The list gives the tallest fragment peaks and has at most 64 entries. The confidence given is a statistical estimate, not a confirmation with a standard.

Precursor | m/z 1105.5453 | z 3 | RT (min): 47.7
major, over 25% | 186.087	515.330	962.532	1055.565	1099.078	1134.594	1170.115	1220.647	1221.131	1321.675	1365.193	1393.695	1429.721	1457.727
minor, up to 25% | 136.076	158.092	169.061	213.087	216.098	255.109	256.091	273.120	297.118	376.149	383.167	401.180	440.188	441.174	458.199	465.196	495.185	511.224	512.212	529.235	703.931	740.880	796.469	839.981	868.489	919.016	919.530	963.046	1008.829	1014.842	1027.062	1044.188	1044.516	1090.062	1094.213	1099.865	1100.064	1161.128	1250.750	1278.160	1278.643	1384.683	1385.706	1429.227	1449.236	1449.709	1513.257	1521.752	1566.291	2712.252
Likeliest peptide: NASQGAGSSDTAASGESTGSGQRPPTIVLDLQVR
Confidence: firm, 99%
Formula: C134H224N44O54
Protein: E3 ubiquitin-protein ligase RLIM (RLIM, Q9NVW2)
Residues: 293-326
Taxon: Homo sapiens
Precursor neutral mass: 3313.614 Da
Order taken from the database: N1-A2, G21-Q22, P24-D30, L31-R34
Peak assignments:
- 1393.70: y28²⁺
- 1457.73: y30²⁺
- 1099.08: y21²⁺
- 1321.68: y26²⁺
- 515.33: y4
- 1134.59: y22²⁺
- 186.09: b2
- 1220.65: y24²⁺
- 1365.19: y27²⁺
- 1429.72: y29²⁺+i
- 1055.57: y20²⁺
- 1170.12: y23²⁺
- 962.53: y18²⁺
- 1278.16: y25²⁺
- 868.49: y16²⁺
- 158.09: a2
- 1521.75: y31²⁺
- 1250.75: y11
- 1429.23: y29²⁺
- 273.12: b3
- 255.11: b3-H2O
- 1099.87: p-NH3³⁺
- 1513.26: y31-NH3²⁺
- 383.17: b4-H2O
- 796.47: y14²⁺
- 441.17: b5-NH3
- 458.20: b5
- 919.02: y17²⁺
- 1384.68: y28-H2O²⁺
- 529.24: b6
- 511.22: b6-H2O
- 216.10: internal-SQ
- 1090.06: y21-H2O²⁺
- 256.09: b3-NH3
- 1449.24: y30-NH3²⁺
- 169.06: b2-NH3
- 512.21: b6-NH3
- 1014.84: y31³⁺
- 703.93: y12²⁺
- 1027.06: y19²⁺
- 440.19: b5-H2O
- 1161.13: y23-H2O²⁺
- 839.98: y15²⁺
- 401.18: b4

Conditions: Sample source (organism): Homo sapiens. Digestion enzyme: trypsin. Method used for fragmentation: HCD.